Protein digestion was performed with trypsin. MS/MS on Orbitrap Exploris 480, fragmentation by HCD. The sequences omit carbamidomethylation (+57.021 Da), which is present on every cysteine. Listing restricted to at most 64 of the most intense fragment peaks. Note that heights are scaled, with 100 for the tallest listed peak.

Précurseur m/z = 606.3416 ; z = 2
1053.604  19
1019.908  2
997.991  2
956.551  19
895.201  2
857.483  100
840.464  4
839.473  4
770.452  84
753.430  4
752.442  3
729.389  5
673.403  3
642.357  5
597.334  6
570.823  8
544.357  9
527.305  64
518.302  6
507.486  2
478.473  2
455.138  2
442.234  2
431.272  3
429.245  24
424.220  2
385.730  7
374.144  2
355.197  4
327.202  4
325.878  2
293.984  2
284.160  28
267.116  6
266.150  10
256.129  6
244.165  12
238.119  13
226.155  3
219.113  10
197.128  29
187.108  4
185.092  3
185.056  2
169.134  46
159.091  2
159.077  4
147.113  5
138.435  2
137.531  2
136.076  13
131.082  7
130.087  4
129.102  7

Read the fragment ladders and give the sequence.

Converting the precursor at m/z 606.3416 (2+) to neutral mass gives 1210.669 Da.

y series, read from the C-terminus, beginning at water plus a proton (19.018):
y1 147.113: +128.095 = K
y3 431.272: +284.159 = tentatively Q + R, order unknown
y4 544.357: +113.085 = L/I
y5 673.403: +129.046 = E
y6 770.452: +97.049 = P
y7 857.483: +87.031 = S
y8 956.551: +99.068 = V
y9 1053.604: +97.053 = P
From the last y ion up to MH+: 158.07 = tentatively A + S, or G + T, order unknown

The b series is read from the N-terminus and starts from a proton (1.007):
b2 159.077: +158.070 = tentatively A + S, or G + T, order unknown
b3 256.129: +97.052 = P
b4 355.197: +99.068 = V
b5 442.234: +87.037 = S

Result: [158.070]PVSPEL[284.159]K, incomplete where a mass is shown. I and L are not distinguished.

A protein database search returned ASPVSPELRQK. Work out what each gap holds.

AS accounts for the 158.070 gap (calc. 158.069).
RQ accounts for the 284.159 gap (calc. 284.160).
Calculated mass 1210.667 Da; observed 1210.669 Da.

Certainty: almost certain
Assignments:
| m/z | ion |
|---|---|
| 857.483 | y7 |
| 770.452 | y6 |
| 527.305 | y9++ |
| 169.134 | int(PV-CO) |
| 197.128 | int(PV) |
| 284.160 | int(SPV) |
| 429.245 | y7++ |
| 956.551 | y8 |
| 1053.604 | y9 |
| 238.119 | b3-H2O |
| 266.150 | int(SPV-H2O) |
| 544.357 | y4 |
| 570.823 | y10++ |
| 129.102 | y1-H2O |
| 131.082 | a2 |
| 385.730 | y6++ |
| 518.302 | y9-H2O++ |
| 597.334 | p-H2O++ |
| 256.129 | b3 |
| 147.113 | y1 |
| 355.197 | b4 |
| 839.473 | y7-H2O |
| 327.202 | a4 |
| 159.077 | b2 |
| 840.464 | y7-NH3 |
| 753.430 | y6-NH3 |
| 187.108 | int(VS) |
| 130.087 | y1-NH3 |
| 431.272 | y3 |
| 185.092 | int(SP) |
| 673.403 | y5 |
| 752.442 | y6-H2O |
| 424.220 | b5-H2O |
| 442.234 | b5 |